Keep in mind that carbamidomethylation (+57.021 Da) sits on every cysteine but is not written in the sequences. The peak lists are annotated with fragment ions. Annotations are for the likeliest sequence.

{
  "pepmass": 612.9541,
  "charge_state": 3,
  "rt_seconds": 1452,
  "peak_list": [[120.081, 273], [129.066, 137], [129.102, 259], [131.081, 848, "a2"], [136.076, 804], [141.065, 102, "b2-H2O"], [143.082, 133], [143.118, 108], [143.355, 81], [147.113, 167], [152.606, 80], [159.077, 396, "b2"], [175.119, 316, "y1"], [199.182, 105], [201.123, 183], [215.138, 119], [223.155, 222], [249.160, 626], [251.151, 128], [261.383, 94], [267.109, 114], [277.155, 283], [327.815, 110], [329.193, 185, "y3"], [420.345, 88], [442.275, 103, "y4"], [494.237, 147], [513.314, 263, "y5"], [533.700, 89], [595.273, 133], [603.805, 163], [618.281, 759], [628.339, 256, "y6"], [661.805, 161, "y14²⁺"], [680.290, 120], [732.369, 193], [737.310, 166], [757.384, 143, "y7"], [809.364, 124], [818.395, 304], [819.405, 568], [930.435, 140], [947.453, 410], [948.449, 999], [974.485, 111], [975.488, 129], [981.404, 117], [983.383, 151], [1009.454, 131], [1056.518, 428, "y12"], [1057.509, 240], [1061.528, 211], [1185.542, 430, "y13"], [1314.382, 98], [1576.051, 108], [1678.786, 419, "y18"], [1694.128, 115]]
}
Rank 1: SAGDALHEGGGGAEDALGPR, probability 99%
Calculated mass: 1835.8398 Da
Explained intensity: 29%
Bond coverage: 10 of 19
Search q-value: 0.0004
Organism: Homo sapiens
Measured neutral mass: 1835.840 Da
Stretches of unproven order: S1-A2, G3-L6, G9-A13, G18-P19

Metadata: Derived from Homo sapiens. Sample details: material: laser-microdissected glomeruli (FFPE kidney biopsy). Digestion enzyme: trypsin.